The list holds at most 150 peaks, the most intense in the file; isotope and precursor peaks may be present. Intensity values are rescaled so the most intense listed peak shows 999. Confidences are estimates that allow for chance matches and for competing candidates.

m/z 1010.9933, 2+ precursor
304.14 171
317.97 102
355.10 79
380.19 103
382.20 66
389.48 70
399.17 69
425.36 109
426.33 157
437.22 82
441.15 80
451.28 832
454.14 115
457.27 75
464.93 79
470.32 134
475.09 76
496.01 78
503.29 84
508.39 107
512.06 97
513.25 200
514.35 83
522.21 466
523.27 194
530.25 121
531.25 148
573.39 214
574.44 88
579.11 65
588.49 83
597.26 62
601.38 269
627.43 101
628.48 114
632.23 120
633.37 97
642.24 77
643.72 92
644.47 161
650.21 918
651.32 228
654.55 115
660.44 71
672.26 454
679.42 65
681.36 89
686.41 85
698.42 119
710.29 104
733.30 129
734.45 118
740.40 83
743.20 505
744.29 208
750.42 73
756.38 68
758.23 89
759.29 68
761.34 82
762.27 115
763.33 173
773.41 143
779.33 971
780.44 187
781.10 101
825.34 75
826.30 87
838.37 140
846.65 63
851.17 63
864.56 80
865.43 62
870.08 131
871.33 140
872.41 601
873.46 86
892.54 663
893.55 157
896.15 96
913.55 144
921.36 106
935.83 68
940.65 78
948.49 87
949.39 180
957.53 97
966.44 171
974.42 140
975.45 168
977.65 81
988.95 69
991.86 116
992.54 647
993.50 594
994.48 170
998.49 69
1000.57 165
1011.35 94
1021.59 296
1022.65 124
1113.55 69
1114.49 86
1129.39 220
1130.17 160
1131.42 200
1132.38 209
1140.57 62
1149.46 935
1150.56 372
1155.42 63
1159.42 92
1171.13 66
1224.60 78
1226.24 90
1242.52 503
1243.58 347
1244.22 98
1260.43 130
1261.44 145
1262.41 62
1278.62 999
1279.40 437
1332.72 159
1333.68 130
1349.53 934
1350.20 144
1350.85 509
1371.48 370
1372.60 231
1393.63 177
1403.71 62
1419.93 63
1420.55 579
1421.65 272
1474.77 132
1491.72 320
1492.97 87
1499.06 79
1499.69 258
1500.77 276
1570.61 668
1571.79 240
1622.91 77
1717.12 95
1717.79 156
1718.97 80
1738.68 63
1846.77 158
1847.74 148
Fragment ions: y2 +ER (304.14), y3 +F (451.28), y4 +A (522.21), y5 +Q (650.21), y6 +E (779.33), y7 +L (892.54), y8 +E (1021.59), y9 +Q (1149.46), y10 +E (1278.62), y11 +A (1349.53), y12 +A (1420.55), y13 +A (1491.72), b4 (399.17), b5 +M (530.25), b6 +A (601.38), b7 +A (672.26), b8 +A (743.20), b9 +E (872.41), b10 +Q (1000.57), b11 +E (1129.39), b12 +L (1242.52), b13 +E (1371.48), b14 +Q (1499.69), b15 +A (1570.61), b16 +F (1717.79), b17 +E (1846.77), y5-H2O (632.23), y6-H2O (761.34), y6-NH3 (762.27), y9-H2O (1131.42), y12-NH3 (1403.71), b5-H2O (512.06), b12-H2O (1224.60), y4 isotope (523.27), y5 isotope (651.32), b8 isotope (744.29), y6 isotope (780.44), b9 isotope (873.46), y7 isotope (893.55), y8 isotope (1022.65), y9 isotope (1150.56), b12 isotope (1243.58), b13 isotope (1372.60), y12 isotope (1421.65), b14 isotope (1500.77), b15 isotope (1571.79), b16 isotope (1718.97), b17 isotope (1847.74)
What it could be:
1. VLADMAAAEQELEQAFER (99%)
Modified residues: none; Formula: C86H137N23O31S; Calculated mass: 2019.9572 Da; Precursor error: +7.4 ppm; Share of listed intensity explained: 57%; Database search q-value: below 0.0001; From protein: ATP-binding protein Uup (uup, P43672); Residues: 607-624; Neutral mass: 2019.972 Da

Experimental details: Species of origin: Escherichia coli. Recorded for this sample: material: cells. Protease: trypsin. How were the spectra acquired? On LTQ Orbitrap Elite, using CID. The fragment scans are low resolution (about ±0.5 m/z).